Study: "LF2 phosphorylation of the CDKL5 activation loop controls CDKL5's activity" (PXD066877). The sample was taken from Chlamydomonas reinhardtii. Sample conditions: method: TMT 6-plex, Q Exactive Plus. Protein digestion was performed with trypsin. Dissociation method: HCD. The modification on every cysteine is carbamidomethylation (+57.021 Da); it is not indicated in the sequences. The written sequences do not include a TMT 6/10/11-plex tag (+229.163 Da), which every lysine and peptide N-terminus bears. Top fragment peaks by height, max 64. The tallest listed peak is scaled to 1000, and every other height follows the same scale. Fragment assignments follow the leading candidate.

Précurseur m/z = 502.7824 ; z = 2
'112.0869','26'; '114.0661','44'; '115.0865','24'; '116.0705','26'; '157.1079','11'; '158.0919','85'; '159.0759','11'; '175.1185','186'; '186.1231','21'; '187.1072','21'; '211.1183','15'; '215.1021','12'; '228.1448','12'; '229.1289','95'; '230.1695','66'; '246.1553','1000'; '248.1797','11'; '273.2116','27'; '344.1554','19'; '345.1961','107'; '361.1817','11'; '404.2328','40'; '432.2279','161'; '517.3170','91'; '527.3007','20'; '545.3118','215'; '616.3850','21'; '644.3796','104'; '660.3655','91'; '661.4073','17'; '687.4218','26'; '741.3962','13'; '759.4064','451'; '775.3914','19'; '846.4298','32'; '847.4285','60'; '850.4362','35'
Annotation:
  175.1185 y_1 +R
  246.1553 y_2 +A
  361.1817 y_3 +D
  660.3655 y_6 +SIV
  345.1961 b_1 +D
  432.2279 b_2 +S
  545.3118 b_3 +I
  644.3796 b_4 +V
  759.4064 b_5 +D
  157.1079 y_1-H2O
  158.0919 y_1-NH3
  228.1448 y_2-H2O
  229.1289 y_2-NH3
  344.1554 y_3-NH3
  527.3007 b_3-H2O
  741.3962 b_5-H2O
  404.2328 a_2
  517.3170 a_3
  616.3850 a_4
  187.1072 VD-CO internal
  215.1021 VD internal
  112.0869 imm(R-NH3)
  230.1695 cleaved tag
Matches: {"DSIVDAR": "99%"}
Modifications: only the fixed ones
Formula: C39[13C]4H74N11[15N]O15
Calculated mass: 1003.5501 Da
Intensity explained: 89%
Backbone bonds with an ion: 6 of 6